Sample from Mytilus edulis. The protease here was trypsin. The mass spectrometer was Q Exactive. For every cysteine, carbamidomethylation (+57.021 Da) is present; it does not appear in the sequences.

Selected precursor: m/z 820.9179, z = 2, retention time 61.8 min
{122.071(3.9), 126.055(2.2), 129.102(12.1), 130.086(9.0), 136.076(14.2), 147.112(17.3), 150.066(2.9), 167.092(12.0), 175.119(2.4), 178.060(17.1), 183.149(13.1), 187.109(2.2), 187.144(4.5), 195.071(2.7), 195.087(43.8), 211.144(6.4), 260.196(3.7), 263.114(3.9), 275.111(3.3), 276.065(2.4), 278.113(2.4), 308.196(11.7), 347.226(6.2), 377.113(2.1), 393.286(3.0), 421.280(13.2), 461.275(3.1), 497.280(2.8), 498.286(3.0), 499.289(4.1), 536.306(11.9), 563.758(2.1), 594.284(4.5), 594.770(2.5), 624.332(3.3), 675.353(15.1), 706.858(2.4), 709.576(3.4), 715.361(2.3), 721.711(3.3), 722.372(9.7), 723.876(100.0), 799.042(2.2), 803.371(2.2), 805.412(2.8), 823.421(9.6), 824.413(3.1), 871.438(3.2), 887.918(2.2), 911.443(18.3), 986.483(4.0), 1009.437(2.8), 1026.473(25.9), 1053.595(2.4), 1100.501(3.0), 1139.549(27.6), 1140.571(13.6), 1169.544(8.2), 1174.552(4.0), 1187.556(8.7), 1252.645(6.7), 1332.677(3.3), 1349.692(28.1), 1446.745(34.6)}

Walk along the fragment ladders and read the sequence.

The precursor appears at m/z 820.9179 with charge 2+; its neutral mass is 1639.821 Da.

Beginning at water plus a proton (19.018), read the y ions from the C-terminus:
y1 147.112: +128.094 = K
y2 260.196: +113.084 = L/I
y3 347.226: +87.030 = S
y4 461.275: +114.049 = N
y5 624.332: +163.057 = Y
y ion 911.443: +287.111 = a mass that would fit T + W
y ion 1026.473: +115.030 = D
y ion 1139.549: +113.076 = L/I
y ion 1252.645: +113.096 = L/I
y ion 1349.692: +97.047 = P
y ion 1446.745: +97.053 = P
From the end of the y ladder to the whole peptide (MH+): 194.08 = a mass that would fit G + H

Putting the steps together: <gap 194.08>PPLLD<gap 287.111>YNSLK. This is not a full sequence. Any L could be I.

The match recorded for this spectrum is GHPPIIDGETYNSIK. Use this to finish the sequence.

194.08 Da is GH, whose residues add up to 194.080.
287.111 Da is GET, whose residues add up to 287.112.
The whole peptide comes to 1639.821 Da, against 1639.821 measured.

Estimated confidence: confident
Matched peaks:
- y13^2, 723.876
- b2, 195.087
- y13, 1446.745
- y12, 1349.692
- y10, 1139.549
- y9, 1026.473
- y8, 911.443
- y1, 147.112
- y12^2, 675.353
- immonium Y, 136.076
- int. PPII, 421.280
- int. PI-CO, 183.149
- y1-H2O, 129.102
- a2, 167.092
- int. PPIID, 536.306
- int. PPI, 308.196
- y1-NH3, 130.086
- y11, 1252.645
- int. PI, 211.144
- y3, 347.226
- y2, 260.196
- y5, 624.332
- y12-NH3, 1332.677
- y4, 461.275
- y9-NH3, 1009.437
- int. YN, 278.113
- y13-NH3^2, 715.361